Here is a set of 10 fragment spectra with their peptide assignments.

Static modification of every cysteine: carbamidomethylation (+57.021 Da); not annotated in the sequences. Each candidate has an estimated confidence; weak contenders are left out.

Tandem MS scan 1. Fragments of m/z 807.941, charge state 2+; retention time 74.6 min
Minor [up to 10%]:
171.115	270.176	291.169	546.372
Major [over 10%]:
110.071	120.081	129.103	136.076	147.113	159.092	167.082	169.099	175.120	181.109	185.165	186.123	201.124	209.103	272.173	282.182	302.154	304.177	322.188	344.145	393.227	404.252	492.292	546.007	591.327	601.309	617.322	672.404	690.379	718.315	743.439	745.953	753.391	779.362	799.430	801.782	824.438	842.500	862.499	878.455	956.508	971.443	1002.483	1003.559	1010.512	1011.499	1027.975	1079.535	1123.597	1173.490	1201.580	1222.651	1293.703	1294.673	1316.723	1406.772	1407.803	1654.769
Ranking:
  HAIAVIWAYWLGSK [high, 99%]
Bond coverage: 10 of 13
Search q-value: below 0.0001
Protein match: Unconventional myosin-Ib (MYO1B, O43795)
Explained peaks: 110.071 imm. H | 129.103 y1-H2O | 136.076 imm. Y | 147.113 y1 | 159.092 imm. W | 171.115 internal-AV | 181.109 a2 | 209.103 b2 | 291.169 y3 | 304.177 b3-H2O | 322.188 b3 | 393.227 b4 | 404.252 y4 | 492.292 b5 | 753.391 y6 | 799.430 precursor-NH3++ | 824.438 y7 | 862.499 b8 | 1010.512 y8 | 1123.597 y9 | 1222.651 y10 | 1293.703 y11 | 1406.772 y12

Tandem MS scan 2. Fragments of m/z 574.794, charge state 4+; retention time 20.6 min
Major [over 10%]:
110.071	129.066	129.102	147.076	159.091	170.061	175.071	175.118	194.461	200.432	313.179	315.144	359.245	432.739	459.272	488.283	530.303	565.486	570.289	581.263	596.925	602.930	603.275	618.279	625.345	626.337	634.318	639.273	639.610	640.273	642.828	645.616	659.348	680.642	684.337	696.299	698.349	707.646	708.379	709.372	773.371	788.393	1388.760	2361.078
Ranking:
  KQVTESSHLEQQLEEANAVR [fairly high, 90%]
Bond coverage: 8 of 19
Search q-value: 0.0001
Protein match: Serine/threonine-protein kinase MRCK alpha (CDC42BPA, Q5VT25)
Explained peaks: 110.071 imm. H | 175.118 y1 | 459.272 y4 | 530.303 y5 | 570.289 b10++ | 634.318 b11++ | 659.348 y6 | 698.349 b12++ | 788.393 y7

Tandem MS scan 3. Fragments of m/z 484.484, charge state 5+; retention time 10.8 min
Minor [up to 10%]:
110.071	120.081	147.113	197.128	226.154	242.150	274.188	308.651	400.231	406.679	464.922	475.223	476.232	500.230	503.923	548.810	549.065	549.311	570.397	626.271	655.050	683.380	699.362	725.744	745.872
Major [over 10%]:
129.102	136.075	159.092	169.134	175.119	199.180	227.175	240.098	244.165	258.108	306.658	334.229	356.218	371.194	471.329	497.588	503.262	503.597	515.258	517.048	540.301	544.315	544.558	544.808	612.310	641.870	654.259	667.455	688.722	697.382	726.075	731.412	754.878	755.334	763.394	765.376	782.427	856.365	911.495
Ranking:
  LIQTMRPPAKPSTSKDPVVKPK [fairly high, 90%]
Bond coverage: 9 of 21
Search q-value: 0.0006
Protein match: ATP-dependent RNA helicase DHX8 (DHX8, Q14562)
Explained peaks: 129.102 y1-H2O | 147.113 y1 | 199.180 a2 | 226.154 y2-H2O | 227.175 b2 | 244.165 y2 | 334.229 y6++ | 471.329 y4 | 570.397 y5 | 641.870 y12++ | 655.050 y18+++ | 667.455 y6 | 688.722 y19+++ | 725.744 b20+++ | 726.075 b20+++ isotope | 731.412 y20+++

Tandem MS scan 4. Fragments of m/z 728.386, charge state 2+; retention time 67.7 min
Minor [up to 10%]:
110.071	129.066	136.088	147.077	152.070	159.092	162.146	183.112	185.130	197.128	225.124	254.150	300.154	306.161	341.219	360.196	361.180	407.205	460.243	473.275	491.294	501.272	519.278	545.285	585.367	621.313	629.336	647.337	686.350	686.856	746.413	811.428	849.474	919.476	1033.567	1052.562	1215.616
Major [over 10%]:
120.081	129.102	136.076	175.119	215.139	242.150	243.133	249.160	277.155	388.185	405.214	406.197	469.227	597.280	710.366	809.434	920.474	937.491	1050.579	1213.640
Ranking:
  ELYLQVIQYMR [high, 99%]
Bond coverage: 9 of 10
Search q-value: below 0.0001
Protein match: Serine/threonine-protein kinase RIO1 (RIOK1, Q9BRS2)
Explained peaks: 136.076 imm. Y | 175.119 y1 | 215.139 a2 | 225.124 b2-H2O | 242.150 internal-LQ | 243.133 b2 | 249.160 internal-LY-CO | 277.155 internal-LY | 306.161 y2 | 341.219 internal-LQV | 388.185 b3-H2O | 405.214 y6++ | 406.197 b3 | 469.227 y3 | 501.272 b4-H2O | 519.278 b4 | 597.280 y4 | 629.336 b5-H2O | 647.337 b5 | 710.366 y5 | 746.413 b6 | 809.434 y6 | 920.474 y7-NH3 | 937.491 y7 | 1033.567 y8-NH3 | 1050.579 y8 | 1213.640 y9

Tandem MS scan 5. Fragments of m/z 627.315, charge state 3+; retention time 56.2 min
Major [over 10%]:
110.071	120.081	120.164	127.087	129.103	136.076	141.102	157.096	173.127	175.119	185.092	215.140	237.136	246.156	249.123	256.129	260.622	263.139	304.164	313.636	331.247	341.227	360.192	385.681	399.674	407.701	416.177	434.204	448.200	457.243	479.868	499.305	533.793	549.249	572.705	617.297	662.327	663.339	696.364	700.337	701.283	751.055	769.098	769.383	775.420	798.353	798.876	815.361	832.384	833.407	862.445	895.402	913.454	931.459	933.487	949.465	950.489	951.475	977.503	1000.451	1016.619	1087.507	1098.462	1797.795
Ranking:
  KMEDLTNVSSLLNMER [high, 99%]
Bond coverage: 9 of 15
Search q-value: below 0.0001
Protein match: Centromere protein Q (CENPQ, Q7L2Z9)
Explained peaks: 175.119 y1 | 304.164 y2 | 549.249 y4 | 617.297 b5 | 662.327 y5 | 700.337 b6-H2O | 775.420 y6 | 815.361 b7-NH3 | 832.384 b7 | 862.445 y7 | 913.454 b8-H2O | 931.459 b8 | 949.465 y8 | 1087.507 b10-H2O

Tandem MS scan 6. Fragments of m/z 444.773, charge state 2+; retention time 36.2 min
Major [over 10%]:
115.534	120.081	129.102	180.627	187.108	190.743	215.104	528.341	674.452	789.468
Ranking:
  VDSLTLLK [fairly high, 90%]
Bond coverage: 2 of 7
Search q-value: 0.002
Protein match: Histone-lysine N-methyltransferase SETD2 (SETD2, Q9BYW2)
Explained peaks: 129.102 y1-H2O | 187.108 a2 | 215.104 b2 | 674.452 y6 | 789.468 y7

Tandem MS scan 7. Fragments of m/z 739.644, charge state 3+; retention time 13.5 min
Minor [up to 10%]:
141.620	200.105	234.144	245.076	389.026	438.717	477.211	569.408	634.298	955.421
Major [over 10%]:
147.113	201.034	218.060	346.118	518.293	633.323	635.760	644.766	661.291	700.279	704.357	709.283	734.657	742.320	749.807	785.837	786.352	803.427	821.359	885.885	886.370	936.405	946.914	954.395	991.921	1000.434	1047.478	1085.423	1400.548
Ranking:
  GCQTEASSERPFSCEVCGR [fairly high, 90%]
Bond coverage: 6 of 18
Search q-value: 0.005
Protein match: Zinc finger protein 646 (ZNF646, O15015)
Explained peaks: 218.060 b2 | 346.118 b3 | 742.320 y12++ | 785.837 y13++ | 821.359 y14++ | 885.885 y15++ | 936.405 y16++ | 991.921 y17-NH3++ | 1000.434 y17++

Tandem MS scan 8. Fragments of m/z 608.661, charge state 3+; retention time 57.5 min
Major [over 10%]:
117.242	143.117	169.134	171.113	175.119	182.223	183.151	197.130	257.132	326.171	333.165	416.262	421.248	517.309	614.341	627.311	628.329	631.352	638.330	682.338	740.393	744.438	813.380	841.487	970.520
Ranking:
  VAMPVELNEPLNTLQR [high, 99%]
Bond coverage: 9 of 15
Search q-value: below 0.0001
Protein match: Oxysterol-binding protein-related protein 3 (OSBPL3, Q9H4L5)
Explained peaks: 143.117 a2 | 169.134 internal-PV-CO | 171.113 b2 | 175.119 y1 | 197.130 internal-PV | 326.171 internal-PVE | 416.262 y3 | 421.248 y7++ | 517.309 y4 | 627.311 b6 | 631.352 y5 | 682.338 internal-PVELNE | 740.393 b7 | 744.438 y6 | 841.487 y7

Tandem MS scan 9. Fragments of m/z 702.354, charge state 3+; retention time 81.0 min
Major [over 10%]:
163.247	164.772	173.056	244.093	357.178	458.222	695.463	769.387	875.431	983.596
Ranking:
  DGALTLDEFCAAFHLVVAR [fairly high, 90%]
Bond coverage: 5 of 18
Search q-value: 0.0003
Protein match: RalBP1-associated Eps domain-containing protein 1 (REPS1, Q96D71)
Explained peaks: 173.056 b2 | 244.093 b3 | 357.178 b4 | 458.222 b5 | 983.596 y9

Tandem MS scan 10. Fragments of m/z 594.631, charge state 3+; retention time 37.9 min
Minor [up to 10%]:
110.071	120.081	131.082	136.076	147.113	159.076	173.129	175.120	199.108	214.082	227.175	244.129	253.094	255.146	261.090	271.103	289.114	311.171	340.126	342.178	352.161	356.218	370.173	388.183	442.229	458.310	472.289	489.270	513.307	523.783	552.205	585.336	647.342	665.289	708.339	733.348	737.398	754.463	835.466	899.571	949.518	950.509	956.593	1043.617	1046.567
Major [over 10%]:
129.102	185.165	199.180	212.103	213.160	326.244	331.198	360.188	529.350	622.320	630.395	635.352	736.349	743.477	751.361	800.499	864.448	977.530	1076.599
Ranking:
  HDSPDLAPNVTYSLPR [fairly high, 90%]
Bond coverage: 10 of 15
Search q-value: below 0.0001
Protein match: BUD13 homolog (BUD13, Q9BRD0)
Explained peaks: 110.071 imm. H | 136.076 imm. Y | 175.120 y1 | 253.094 b2 | 255.146 y2-NH3 | 340.126 b3 | 360.188 y6-NH3++ | 472.289 y4 | 523.783 y9++ | 552.205 b5 | 635.352 y5 | 665.289 b6 | 835.466 y7 | 949.518 y8 | 1046.567 y9

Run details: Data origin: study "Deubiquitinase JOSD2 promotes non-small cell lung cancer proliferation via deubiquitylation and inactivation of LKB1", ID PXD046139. The sample was obtained from Homo sapiens. Experimental condition: material: cell lysate affinity pull-down. The digesting enzyme was trypsin. Fragmentation: HCD; instrument: Q Exactive Plus.